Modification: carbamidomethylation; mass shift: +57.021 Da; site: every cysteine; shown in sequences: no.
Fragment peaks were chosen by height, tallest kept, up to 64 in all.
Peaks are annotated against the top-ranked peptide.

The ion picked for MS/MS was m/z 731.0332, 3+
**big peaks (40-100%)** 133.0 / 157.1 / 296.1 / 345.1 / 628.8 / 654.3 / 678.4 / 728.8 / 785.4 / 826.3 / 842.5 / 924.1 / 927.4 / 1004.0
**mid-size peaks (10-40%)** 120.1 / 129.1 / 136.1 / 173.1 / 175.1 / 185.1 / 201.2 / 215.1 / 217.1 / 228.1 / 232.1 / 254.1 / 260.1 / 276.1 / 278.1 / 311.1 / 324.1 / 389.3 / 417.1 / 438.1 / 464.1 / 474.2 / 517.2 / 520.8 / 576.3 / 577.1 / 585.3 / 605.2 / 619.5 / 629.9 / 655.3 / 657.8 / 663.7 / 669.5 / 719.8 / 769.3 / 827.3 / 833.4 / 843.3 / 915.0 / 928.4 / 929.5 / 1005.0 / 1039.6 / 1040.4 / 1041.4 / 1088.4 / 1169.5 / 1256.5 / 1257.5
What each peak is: 728.8 [y13++], 628.8 [y11++], 842.5 [y15++], 927.4 [y8], 924.1 [y16++], 678.4 [y12++], 157.1 [a2], 345.1 [b3], 1004.0 [y17++], 826.3 [y7], 654.3 [y5], 785.4 [y14++], 1040.4 [y9], 185.1 [b2], 1256.5 [y11], 520.8 [y9++], 827.3 [y7 isotope], 1039.6 [y18++], 928.4 [y8 isotope], 389.3 [y3], 136.1 [immonium Y], 1041.4 [y9 isotope], 1169.5 [y10], 517.2 [y4], 276.1 [y2], 915.0 [y16-H2O++], 719.8 [y13-H2O++], 1257.5 [y11 isotope], 833.4 [y15-H2O++], 605.2 [b5-NH3], 175.1 [y1], 769.3 [y6], 585.3 [y10++], 655.3 [y5 isotope], 576.3 [b10++ or y10-H2O++]
Suggested sequence: LACYNLTVSELTGDHQLTR (confidence 99%)
Precursor mass error: +1.8 ppm
From protein: U5 small nuclear ribonucleoprotein 200 kDa helicase (Brr2, Q9VUV9)
Location: 559-577
Taxon: Drosophila melanogaster
Observed mass: 2190.078 Da

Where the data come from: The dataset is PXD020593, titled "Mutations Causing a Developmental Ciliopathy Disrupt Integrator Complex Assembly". The study covers Drosophila melanogaster and Homo sapiens. Conditions of this sample: strain: S2. The digest was prepared with trypsin. Mass spectrometer used: Orbitrap Fusion. MS2 resolution: low (0.5 m/z tolerance).